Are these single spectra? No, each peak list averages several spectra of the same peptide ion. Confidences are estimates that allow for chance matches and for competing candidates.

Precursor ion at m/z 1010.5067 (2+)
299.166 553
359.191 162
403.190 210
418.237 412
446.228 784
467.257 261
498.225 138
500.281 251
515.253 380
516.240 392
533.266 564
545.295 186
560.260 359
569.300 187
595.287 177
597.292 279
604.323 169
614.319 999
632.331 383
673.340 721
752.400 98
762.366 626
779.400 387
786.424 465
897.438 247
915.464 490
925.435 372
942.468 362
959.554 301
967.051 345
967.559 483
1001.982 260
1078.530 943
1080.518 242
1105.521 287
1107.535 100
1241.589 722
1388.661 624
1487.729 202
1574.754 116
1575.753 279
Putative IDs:
* ALNFSVFYYEILNSPDK - 99%
Modifications: none | Elemental formula: C96H138N20O28 | Calculated monoisotopic mass: 2018.9989 Da | Bond coverage: 12 of 16
Assignments: 359.191: y3 +PDK; 560.260: y5 +NS; 673.340: y6 +L; 786.424: y7 +I; 915.464: y8 +E; 1078.530: y9 +Y; 1241.589: y10 +Y; 1388.661: y11 +F; 1487.729: y12 +V; 299.166: b3 +ALN; 446.228: b4 +F; 533.266: b5 +S; 632.331: b6 +V; 779.400: b7 +F; 942.468: b8 +Y; 1105.521: b9 +Y; 1574.754: b13; 515.253: b5-H2O; 516.240: b5-NH3; 614.319: b6-H2O; 762.366: b7-NH3; 925.435: b8-NH3; 418.237: a4; 1001.982: precursor-NH3^2+

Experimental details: Source species: Zea mays. The spectra were recorded with CID fragmentation.